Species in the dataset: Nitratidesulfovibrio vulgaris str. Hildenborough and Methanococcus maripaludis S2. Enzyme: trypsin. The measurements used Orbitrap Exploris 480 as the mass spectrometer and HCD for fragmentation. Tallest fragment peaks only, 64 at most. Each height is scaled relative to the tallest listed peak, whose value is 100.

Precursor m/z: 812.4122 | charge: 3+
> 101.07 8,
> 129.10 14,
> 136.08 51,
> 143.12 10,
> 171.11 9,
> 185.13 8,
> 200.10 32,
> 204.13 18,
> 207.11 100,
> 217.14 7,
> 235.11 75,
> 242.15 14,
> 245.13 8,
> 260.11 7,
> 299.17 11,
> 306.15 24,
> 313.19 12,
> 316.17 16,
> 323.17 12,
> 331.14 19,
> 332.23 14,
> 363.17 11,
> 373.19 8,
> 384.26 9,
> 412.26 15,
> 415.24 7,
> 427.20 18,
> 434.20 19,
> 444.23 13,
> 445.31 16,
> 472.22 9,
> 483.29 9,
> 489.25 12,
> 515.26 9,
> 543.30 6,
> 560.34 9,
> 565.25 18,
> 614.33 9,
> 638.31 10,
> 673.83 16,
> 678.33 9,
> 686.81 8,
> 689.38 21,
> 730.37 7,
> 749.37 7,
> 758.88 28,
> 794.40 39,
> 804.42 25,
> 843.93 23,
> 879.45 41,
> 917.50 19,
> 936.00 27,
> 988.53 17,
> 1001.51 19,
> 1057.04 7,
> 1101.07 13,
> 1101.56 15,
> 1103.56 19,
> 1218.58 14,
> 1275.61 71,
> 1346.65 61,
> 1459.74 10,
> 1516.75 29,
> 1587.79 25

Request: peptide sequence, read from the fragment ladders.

A precursor at m/z 812.4122 with charge 3+ means a neutral mass of 2434.215 Da.

The y ions, taken from the C-terminus, build up from water plus a proton (19.018):
y2 204.13: +185.11 = tentatively G + K, order unknown
y3 332.23: +128.10 = K
y4 445.31: +113.08 = L/I
y5 560.34: +115.03 = D
y6 689.38: +129.04 = E
y7 804.42: +115.04 = D
y8 917.50: +113.08 = L/I
y9 988.53: +71.03 = A
y10 1103.56: +115.03 = D
y11 1218.58: +115.02 = D
y12 1275.61: +57.03 = G
y13 1346.65: +71.04 = A
y14 1459.74: +113.09 = L/I
y15 1516.75: +57.01 = G
y16 1587.79: +71.04 = A
From the last y ion to the intact peptide (MH+): 847.43 = an unresolved gap

Series: b; read from: N-terminus; start: a proton (1.007):
b2 235.11: +234.10 = tentatively A + Y, or F + S, or H + P, order unknown
b3 306.15: +71.04 = A
b4 434.20: +128.05 = Q
b5 565.25: +131.05 = M
b6 678.33: +113.08 = L/I
b7 749.37: +71.04 = A

Between the cleavages of b 749.37 and y 1587.79, by the precursor mass: 99.07 = V

Together the steps give <gap 234.10>AQMLAVAGLAGDDALDEDLK<gap 185.11>, with each open stretch written as its mass. Read L as L or I.

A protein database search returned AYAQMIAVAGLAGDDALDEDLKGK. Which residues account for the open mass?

- AY: calculated 234.100, observed 234.10
- GK: calculated 185.116, observed 185.11
Whole peptide: calculated 2434.205 Da, measured 2434.215.

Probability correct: 99%
Fragment ions: 204.13 = y2 +GK | 332.23 = y3 +K | 445.31 = y4 +L | 560.34 = y5 +D | 689.38 = y6 +E | 804.42 = y7 +D | 917.50 = y8 +L | 988.53 = y9 +A | 1103.56 = y10 +D | 1218.58 = y11 +D | 1275.61 = y12 +G | 638.31 = y12(2+) | 1346.65 = y13 +A | 673.83 = y13(2+) | 1459.74 = y14 +L | 730.37 = y14(2+) | 1516.75 = y15 +G | 758.88 = y15(2+) | 1587.79 = y16 +A | 794.40 = y16(2+) | 843.93 = y17(2+) +V | 879.45 = y18(2+) +A | 936.00 = y19(2+) +I | 1001.51 = y20(2+) +M | 1101.07 = y22(2+) +AQ | 235.11 = b2 +AY | 306.15 = b3 +A | 434.20 = b4 +Q | 565.25 = b5 +M | 678.33 = b6 +I | 749.37 = b7 +A | 129.10 = y1-H2O | 1057.04 = y21-NH3(2+) | 207.11 = a2 | 143.12 = int. AV-CO | 171.11 = int. AV | 185.13 = int. IA | 200.10 = int. AQ | 217.14 = int. MI-CO | 242.15 = int. AVA | 245.13 = int. MI | 260.11 = int. QM | 299.17 = int. AVAG | 313.19 = int. AGLA | 316.17 = int. MIA | 331.14 = int. AQM | 363.17 = int. YAQ | 373.19 = int. QMI | 415.24 = int. MIAV | 444.23 = int. AQMI | 101.07 = Imm-Q | 136.08 = Imm-Y